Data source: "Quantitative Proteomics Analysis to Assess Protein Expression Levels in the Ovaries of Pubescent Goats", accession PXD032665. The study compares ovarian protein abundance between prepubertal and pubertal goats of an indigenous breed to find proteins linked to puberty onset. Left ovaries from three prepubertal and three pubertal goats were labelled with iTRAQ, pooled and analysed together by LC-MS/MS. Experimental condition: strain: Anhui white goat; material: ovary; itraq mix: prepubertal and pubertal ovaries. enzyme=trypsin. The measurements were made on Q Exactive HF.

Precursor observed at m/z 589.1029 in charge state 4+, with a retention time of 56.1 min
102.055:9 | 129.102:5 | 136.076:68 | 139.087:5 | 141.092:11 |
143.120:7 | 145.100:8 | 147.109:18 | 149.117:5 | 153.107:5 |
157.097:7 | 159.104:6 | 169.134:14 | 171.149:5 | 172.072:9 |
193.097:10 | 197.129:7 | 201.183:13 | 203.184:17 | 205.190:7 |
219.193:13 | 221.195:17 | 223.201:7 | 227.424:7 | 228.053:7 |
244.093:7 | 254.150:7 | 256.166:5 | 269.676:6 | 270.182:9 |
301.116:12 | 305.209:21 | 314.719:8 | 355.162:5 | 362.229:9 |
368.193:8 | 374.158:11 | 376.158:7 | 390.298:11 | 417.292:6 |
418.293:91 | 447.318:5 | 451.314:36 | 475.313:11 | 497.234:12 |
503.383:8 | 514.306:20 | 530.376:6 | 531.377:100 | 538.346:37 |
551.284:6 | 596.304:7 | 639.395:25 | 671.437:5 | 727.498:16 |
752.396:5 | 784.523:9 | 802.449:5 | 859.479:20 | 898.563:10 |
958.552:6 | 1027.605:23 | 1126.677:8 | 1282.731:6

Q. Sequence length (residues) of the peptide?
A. A total of 17 residues.

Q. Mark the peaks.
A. 451.31: y1+ +K[iTRAQ8plex], 538.35: y2+ +S, 269.68: y2++, 639.40: y3+ +T, 802.45: y4+ +Y, 859.48: y5+ +G, 958.55: y6+ +V, 418.29: b1+ +[iTRAQ8plex]-I, 531.38: b2+ +L, 727.50: b4+ +PV, 784.52: b5+ +G, 898.56: b6+ +N, 1027.61: b7+ +E, 1126.68: b8+ +V, 390.30: a1+, 503.38: a2+, 129.10: int VG-CO, 157.10: int VG, 169.13: int PV-CO, 172.07: int GN, 197.13: int PV, 244.09: int NE, 254.15: int PVG, 256.17: int VVG, 270.18: int VGI, 368.19: int PVGN, 497.23: int PVGNE, 596.30: int PVGNEV, 102.06: immonium E, 136.08: immonium Y, 305.21: intact tag

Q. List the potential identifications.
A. [iTRAQ8plex]-ILPVGNEVVGIVGYTSK[iTRAQ8plex]
Match probability: 0.99

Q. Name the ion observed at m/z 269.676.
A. m/z 269.676 is labelled y2++, which refers to the last 2 residues (SK), charge 2+.

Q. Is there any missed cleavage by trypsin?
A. No missed cleavages.